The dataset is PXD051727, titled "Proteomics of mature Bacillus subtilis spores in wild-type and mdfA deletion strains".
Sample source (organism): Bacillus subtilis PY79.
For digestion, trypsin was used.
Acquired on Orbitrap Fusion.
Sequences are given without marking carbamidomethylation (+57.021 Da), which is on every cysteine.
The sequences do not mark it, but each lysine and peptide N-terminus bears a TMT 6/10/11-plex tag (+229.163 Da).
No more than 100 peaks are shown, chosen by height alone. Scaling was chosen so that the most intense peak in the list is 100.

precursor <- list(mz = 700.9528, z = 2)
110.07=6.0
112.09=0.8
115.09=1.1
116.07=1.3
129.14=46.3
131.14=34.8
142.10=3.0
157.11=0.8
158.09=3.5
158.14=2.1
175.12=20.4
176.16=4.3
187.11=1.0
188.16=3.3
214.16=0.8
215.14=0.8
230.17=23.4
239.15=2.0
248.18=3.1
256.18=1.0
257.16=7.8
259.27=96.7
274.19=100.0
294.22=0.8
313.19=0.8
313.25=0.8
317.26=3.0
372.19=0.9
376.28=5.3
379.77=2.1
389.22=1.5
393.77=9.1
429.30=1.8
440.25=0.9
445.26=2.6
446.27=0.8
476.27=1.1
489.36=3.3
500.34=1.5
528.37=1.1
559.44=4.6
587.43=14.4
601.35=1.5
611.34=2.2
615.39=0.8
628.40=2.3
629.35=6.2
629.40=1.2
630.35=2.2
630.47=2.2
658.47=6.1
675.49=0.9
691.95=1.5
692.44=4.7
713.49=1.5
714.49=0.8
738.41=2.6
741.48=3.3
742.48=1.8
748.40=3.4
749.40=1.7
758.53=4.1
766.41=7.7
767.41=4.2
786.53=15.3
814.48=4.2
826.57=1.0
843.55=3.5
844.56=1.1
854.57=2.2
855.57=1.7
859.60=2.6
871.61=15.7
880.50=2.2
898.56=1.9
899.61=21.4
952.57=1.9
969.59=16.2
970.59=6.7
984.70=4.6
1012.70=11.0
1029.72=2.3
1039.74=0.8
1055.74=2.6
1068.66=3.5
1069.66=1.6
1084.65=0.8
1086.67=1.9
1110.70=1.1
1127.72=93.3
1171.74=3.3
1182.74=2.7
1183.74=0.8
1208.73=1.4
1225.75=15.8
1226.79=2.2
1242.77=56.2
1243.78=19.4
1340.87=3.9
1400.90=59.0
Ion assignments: 175.12 [y1], 274.19 [y2], 389.22 [y3], 615.39 [y5], 814.48 [y7], 587.43 [b1], 658.47 [b2], 786.53 [b3], 899.61 [b4], 1012.70 [b5], 1127.72 [b6], 1226.79 [b7], 157.11 [y1-H2O], 158.09 [y1-NH3], 256.18 [y2-H2O], 257.16 [y2-NH3], 372.19 [y3-NH3], 1110.70 [b6-NH3], 559.44 [a1], 630.47 [a2], 758.53 [a3], 871.61 [a4], 984.70 [a5], 691.95 [precursor-H2O^2+], 692.44 [precursor-NH3^2+], 1400.90 [precursor], 313.19 [internal-AQL], 112.09 [imm(R-NH3)], 230.17 [cleaved tag], 129.14 [reporter], 131.14 [reporter]
Assignment: KAQLIDVR - 99%
Modifications: only the fixed ones
Molecular formula: C57[13C]8H115N15[15N]2O16
Theoretical neutral mass: 1399.8917 Da
Intensity explained: 58%
Bond coverage: 7 of 7
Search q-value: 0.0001
Protein: Uncharacterized protein YqhL (yqhL, P54510)
Position in protein: 42-49
Protein's organism: Bacillus subtilis
Precursor neutral mass: 1399.891 Da
Order not shown by the fragments: none